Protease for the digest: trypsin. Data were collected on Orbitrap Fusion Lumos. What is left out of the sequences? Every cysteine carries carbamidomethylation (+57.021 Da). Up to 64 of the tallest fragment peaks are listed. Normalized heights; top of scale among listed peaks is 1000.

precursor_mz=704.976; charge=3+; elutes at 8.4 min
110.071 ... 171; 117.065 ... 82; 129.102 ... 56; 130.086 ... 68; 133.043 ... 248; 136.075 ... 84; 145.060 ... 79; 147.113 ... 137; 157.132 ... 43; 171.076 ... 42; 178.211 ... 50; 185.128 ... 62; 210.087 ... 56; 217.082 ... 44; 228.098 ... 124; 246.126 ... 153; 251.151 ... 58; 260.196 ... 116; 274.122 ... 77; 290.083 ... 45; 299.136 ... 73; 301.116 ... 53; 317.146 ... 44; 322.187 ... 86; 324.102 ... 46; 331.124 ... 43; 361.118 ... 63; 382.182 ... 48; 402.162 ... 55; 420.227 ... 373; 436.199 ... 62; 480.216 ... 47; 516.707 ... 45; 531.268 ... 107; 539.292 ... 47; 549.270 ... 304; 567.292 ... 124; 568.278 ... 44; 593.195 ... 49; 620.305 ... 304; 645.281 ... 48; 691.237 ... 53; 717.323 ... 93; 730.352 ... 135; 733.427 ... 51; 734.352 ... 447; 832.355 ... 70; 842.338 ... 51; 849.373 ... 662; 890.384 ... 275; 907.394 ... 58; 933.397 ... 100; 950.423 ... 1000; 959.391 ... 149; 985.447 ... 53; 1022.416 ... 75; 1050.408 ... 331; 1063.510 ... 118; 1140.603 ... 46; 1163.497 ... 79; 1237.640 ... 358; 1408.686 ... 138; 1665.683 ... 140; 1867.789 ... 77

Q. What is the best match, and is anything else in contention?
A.
1. GSTALHYCCLTDNAECLK - 0.99

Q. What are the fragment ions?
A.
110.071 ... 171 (immonium H); 117.065 ... 82 (a2); 129.102 ... 56 (y1-H2O); 130.086 ... 68 (y1-NH3); 133.043 ... 248 (immonium C(cam)); 136.075 ... 84 (immonium Y); 145.060 ... 79 (b2); 147.113 ... 137 (y1); 157.132 ... 43 (int(AL-CO)); 171.076 ... 42 (unknown); 178.211 ... 50 (unknown); 185.128 ... 62 (int(AL)); 210.087 ... 56 (unknown); 217.082 ... 44 (int(TD)); 228.098 ... 124 (b3-H2O); 246.126 ... 153 (int(CL-CO)); 251.151 ... 58 (int(LH)); 260.196 ... 116 (y2); 274.122 ... 77 (int(CL)); 290.083 ... 45 (int(EC)); 299.136 ... 73 (b4-H2O); 301.116 ... 53 (int(DNA)); 317.146 ... 44 (b4); 322.187 ... 86 (int(ALH)); 324.102 ... 46 (int(YC)); 331.124 ... 43 (int(TDN)); 361.118 ... 63 (int(AEC)); 382.182 ... 48 (unknown); 402.162 ... 55 (int(TDNA)); 420.227 ... 373 (y3); 436.199 ... 62 (unknown); 480.216 ... 47 (unknown); 516.707 ... 45 (b9-H2O^2); 531.268 ... 107 (unknown); 539.292 ... 47 (a6); 549.270 ... 304 (y4); 567.292 ... 124 (b6); 568.278 ... 44 (unknown); 593.195 ... 49 (unknown); 620.305 ... 304 (y5); 645.281 ... 48 (unknown); 691.237 ... 53 (unknown); 717.323 ... 93 (y6-NH3); 730.352 ... 135 (b7); 733.427 ... 51 (unknown); 734.352 ... 447 (y6); 832.355 ... 70 (y7-NH3); 842.338 ... 51 (y13^2); 849.373 ... 662 (y7); 890.384 ... 275 (b8); 907.394 ... 58 (unknown); 933.397 ... 100 (y8-NH3); 950.423 ... 1000 (y8); 959.391 ... 149 (unknown); 985.447 ... 53 (unknown); 1022.416 ... 75 (a9); 1050.408 ... 331 (b9); 1063.510 ... 118 (y9); 1140.603 ... 46 (unknown); 1163.497 ... 79 (b10); 1237.640 ... 358 (unknown); 1408.686 ... 138 (unknown); 1665.683 ... 140 (y13-H2O); 1867.789 ... 77 (y15)

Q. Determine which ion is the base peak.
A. The ion observed at m/z 950.423 is y8. It represents the last 8 residues (TDNAECLK), charge 1+.

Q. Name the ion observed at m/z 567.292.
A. m/z 567.292 corresponds to b6, i.e. the first 6 residues (GSTALH), charge 1+.